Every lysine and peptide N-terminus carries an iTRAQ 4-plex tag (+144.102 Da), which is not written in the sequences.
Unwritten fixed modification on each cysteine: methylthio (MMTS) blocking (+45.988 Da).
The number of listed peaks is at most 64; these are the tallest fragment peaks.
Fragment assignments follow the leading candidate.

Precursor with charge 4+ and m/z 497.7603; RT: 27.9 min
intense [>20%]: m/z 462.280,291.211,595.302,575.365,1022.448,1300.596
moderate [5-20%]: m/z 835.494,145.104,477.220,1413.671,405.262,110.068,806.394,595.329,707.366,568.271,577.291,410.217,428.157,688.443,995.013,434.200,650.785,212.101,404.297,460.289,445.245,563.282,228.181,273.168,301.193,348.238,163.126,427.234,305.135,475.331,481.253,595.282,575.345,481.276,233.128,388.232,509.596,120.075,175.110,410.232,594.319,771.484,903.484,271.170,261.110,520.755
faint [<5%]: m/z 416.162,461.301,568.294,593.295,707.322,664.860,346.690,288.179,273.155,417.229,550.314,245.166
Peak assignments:
| m/z | ion |
|---|---|
| 273.168 | b1 |
| 291.211 | y1 |
| 346.690 | b5²⁺ |
| 388.232 | y2-NH3 |
| 405.262 | y2 |
| 410.232 | b2 |
| 445.245 | y3-NH3 |
| 462.280 | y3 |
| 477.220 | b7²⁺ |
| 568.271 | b9-H2O²⁺ |
| 575.365 | y4 |
| 577.291 | b9²⁺ |
| 595.302 | b4 |
| 688.443 | y5 |
| 771.484 | y6-CH4SO |
| 806.394 | b6 |
| 835.494 | y6 |
| 1022.448 | b8-H2O |
| 1300.596 | b10 |
| 1413.671 | b11 |
Proposed peptide: QHANPNM(+15.99)SIM(+15.99)LIGNK, 99%
Modifications: oxidation on M7 and oxidation on M10; Molecular formula: C78[13C]6H142N24[15N]2O25S2; Matched intensity: 57%; Bond coverage: 12 of 14; From protein: Ras-related protein RABB1b (RABB1B, Q38922); Order taken from the database: A3-N4, S8-I9

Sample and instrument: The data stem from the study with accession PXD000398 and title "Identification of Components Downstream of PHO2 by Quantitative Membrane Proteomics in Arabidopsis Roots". The origin of the sample is Arabidopsis thaliana. Experimental condition: material: root; fraction: SCX fraction 48. Enzyme: trypsin. MS instrument: TripleTOF 5600.